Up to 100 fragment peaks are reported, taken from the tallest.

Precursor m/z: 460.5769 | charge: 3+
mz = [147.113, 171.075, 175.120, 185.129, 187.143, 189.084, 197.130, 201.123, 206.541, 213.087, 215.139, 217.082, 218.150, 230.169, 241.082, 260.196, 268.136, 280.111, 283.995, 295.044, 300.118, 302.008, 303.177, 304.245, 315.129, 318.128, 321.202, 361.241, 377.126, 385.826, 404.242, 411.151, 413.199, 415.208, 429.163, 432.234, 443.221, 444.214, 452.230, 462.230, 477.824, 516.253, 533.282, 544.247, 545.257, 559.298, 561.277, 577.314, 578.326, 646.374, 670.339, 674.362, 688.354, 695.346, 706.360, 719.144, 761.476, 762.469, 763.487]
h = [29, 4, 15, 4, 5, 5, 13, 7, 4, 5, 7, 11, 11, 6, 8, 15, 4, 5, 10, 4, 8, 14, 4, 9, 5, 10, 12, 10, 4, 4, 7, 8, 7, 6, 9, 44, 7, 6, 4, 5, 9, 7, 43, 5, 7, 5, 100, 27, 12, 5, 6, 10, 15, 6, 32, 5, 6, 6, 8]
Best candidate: RFQELESETLK
Match confidence: 0.99
Mods: none; Formula: C60H98N16O21; Calculated mass: 1378.7092 Da; Precursor mass error: -0.3 ppm; Share of listed intensity explained: 60%; Bond coverage: 7 of 10; Neutral mass: 1378.709 Da; Cleavage: one end was not made by the enzyme; Stretches of unproven order: R1-Q3, S7-E8
Interpreted peaks: 561.277 [b4]; 432.234 [b3]; 533.282 [a4]; 706.360 [y6]; 147.113 [y1]; 577.314 [y5]; 688.354 [y6-H2O]; 260.196 [y2]; 197.130 [internal TL-H2O]; 217.082 [internal ES]; 674.362 [b5]; 361.241 [y3]; 318.128 [internal SET]; 300.118 [internal SET-H2O]; 215.139 [internal TL]; 404.242 [a3]; 415.208 [b3-NH3]; 187.143 [internal TL-CO]; 544.247 [b4-NH3]

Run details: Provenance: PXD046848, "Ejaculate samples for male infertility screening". The sample was taken from Homo sapiens. Experimental condition: material: seminal plasma; clinical group: healthy normozoospermic fertile. Peptides were produced with trypsin as the protease. Analysis was carried out on Q Exactive HF.